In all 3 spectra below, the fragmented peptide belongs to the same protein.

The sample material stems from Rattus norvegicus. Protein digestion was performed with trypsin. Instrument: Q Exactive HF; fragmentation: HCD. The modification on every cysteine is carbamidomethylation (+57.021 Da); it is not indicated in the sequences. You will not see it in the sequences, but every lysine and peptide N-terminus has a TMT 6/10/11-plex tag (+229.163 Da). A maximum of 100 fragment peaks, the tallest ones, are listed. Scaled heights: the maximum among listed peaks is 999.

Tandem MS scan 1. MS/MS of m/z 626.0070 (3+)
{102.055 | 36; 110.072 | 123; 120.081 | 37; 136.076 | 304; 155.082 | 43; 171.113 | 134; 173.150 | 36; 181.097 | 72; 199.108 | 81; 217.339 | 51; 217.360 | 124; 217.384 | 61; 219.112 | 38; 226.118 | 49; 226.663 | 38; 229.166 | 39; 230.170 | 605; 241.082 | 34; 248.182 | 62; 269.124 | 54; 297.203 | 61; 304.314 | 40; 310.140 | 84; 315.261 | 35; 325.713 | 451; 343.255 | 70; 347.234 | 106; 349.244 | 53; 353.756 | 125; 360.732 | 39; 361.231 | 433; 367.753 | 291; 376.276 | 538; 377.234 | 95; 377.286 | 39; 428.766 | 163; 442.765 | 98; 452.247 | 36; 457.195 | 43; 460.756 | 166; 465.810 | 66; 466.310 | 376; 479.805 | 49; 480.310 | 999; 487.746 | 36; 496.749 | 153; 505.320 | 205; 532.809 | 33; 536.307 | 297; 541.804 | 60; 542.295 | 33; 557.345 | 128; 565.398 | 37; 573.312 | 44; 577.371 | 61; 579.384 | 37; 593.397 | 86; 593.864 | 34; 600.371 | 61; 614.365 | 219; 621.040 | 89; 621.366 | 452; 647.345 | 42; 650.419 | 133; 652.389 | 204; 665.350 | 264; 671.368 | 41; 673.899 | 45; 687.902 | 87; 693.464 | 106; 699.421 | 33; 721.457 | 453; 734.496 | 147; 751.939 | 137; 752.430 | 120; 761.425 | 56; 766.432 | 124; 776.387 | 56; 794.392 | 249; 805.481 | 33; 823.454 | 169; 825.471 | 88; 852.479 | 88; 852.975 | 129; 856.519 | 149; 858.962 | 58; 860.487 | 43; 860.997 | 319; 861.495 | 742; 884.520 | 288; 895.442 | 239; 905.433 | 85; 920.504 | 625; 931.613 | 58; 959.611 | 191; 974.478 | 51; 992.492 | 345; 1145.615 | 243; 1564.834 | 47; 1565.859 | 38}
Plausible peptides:
- LHLGAYPTEECK - almost certain
Annotated peaks: 376.276 is y1; 536.307 is y2; 665.350 is y3; 794.392 is y4; 895.442 is y5; 992.492 is y6; 496.749 is y6++; 343.255 is b1; 480.310 is b2; 593.397 is b3; 297.203 is b3++; 650.419 is b4; 325.713 is b4++; 721.457 is b5; 361.231 is b5++; 884.520 is b6; 442.765 is b6++; 647.345 is y3-H2O; 776.387 is y4-H2O; 974.478 is y6-H2O; 487.746 is y6-H2O++; 532.809 is b8-H2O++; 315.261 is a1; 565.398 is a3; 693.464 is a5; 457.195 is internal PTEE; 102.055 is imm. E; 110.072 is imm. H; 136.076 is imm. Y; 230.170 is tag ion

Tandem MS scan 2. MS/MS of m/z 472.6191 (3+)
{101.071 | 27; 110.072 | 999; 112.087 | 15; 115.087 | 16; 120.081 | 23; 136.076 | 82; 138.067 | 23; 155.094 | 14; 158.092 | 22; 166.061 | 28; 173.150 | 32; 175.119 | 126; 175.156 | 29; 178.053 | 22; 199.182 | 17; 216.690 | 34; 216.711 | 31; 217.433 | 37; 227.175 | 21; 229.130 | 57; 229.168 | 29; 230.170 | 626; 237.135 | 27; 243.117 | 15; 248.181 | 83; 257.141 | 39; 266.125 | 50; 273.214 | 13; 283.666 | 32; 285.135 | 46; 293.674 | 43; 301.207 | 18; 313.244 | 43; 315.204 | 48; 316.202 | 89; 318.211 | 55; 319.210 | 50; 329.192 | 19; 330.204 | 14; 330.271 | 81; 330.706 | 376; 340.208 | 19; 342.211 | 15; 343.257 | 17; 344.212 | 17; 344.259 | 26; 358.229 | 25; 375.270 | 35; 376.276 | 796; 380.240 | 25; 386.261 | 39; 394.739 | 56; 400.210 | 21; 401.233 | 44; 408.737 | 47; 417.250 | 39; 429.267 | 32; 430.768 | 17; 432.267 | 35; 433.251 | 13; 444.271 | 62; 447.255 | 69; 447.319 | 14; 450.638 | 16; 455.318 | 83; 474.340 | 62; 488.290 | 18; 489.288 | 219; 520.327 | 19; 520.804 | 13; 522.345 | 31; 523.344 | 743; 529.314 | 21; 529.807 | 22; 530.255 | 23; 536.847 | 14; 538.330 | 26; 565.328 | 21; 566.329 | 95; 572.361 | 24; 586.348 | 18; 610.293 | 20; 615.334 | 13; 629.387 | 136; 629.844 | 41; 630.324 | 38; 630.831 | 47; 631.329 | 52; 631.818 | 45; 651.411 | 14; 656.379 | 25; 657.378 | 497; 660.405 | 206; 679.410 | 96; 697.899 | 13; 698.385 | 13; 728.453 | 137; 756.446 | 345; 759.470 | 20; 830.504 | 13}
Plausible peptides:
- TTGPAVHFK - almost certain
Annotated peaks: 376.276 is y1; 523.344 is y2; 660.405 is y3; 330.706 is y3++; 759.470 is y4; 380.240 is y4++; 830.504 is y5; 432.267 is b2; 489.288 is b3; 657.378 is b5; 756.446 is b6; 447.255 is b7++; 629.387 is a5; 728.453 is a6; 237.135 is internal VH; 257.141 is internal HF-CO; 285.135 is internal HF; 110.072 is imm. H; 120.081 is imm. F; 230.170 is tag ion

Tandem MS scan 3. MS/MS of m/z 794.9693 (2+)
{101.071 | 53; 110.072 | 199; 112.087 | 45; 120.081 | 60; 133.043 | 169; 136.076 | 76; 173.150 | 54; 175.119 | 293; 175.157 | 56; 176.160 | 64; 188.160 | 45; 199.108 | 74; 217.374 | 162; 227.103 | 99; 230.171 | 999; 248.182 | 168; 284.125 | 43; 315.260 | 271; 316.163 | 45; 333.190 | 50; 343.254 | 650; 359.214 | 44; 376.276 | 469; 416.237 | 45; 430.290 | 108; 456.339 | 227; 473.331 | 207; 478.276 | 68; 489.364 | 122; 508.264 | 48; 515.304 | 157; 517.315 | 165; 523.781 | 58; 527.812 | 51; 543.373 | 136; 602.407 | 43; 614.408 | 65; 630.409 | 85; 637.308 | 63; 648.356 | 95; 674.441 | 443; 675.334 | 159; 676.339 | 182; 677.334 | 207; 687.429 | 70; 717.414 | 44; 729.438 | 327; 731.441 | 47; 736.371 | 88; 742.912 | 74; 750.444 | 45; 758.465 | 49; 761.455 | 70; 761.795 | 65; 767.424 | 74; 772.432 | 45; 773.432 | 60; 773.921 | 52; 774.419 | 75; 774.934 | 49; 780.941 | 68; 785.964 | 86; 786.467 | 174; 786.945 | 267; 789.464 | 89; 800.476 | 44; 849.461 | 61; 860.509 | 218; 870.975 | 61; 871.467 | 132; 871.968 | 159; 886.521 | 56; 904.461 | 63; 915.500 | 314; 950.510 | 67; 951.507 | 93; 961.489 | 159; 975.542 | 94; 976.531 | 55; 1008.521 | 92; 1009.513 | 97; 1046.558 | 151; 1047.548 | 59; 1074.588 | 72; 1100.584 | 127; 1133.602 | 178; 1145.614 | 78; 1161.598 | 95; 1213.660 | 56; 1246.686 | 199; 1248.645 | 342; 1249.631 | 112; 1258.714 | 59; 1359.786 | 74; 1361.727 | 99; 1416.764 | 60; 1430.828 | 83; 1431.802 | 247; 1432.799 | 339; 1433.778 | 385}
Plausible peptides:
- LLSADADGQIK - almost certain
Annotated peaks: 376.276 is y1; 489.364 is y2; 674.441 is y4; 789.464 is y5; 860.509 is y6; 975.542 is y7; 1046.558 is y8; 523.781 is y8++; 1133.602 is y9; 1246.686 is y10; 343.254 is b1; 456.339 is b2; 543.373 is b3; 614.408 is b4; 729.438 is b5; 800.476 is b6; 915.500 is b7; 1100.584 is b9; 1213.660 is b10; 772.432 is y5-NH3; 315.260 is a1; 785.964 is precursor-H2O++; 786.467 is precursor-NH3++; 101.071 is imm. Q; 230.171 is tag ion

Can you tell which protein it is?
Mediator of RNA polymerase II transcription subunit 16 (Med16, A6K8V2).

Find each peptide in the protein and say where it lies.
LLSADADGQIK (121-131), TTGPAVHFK (448-456), LHLGAYPTEECK (809-820).

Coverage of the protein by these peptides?
The protein has 865 residues and they cover 32 of them (4%).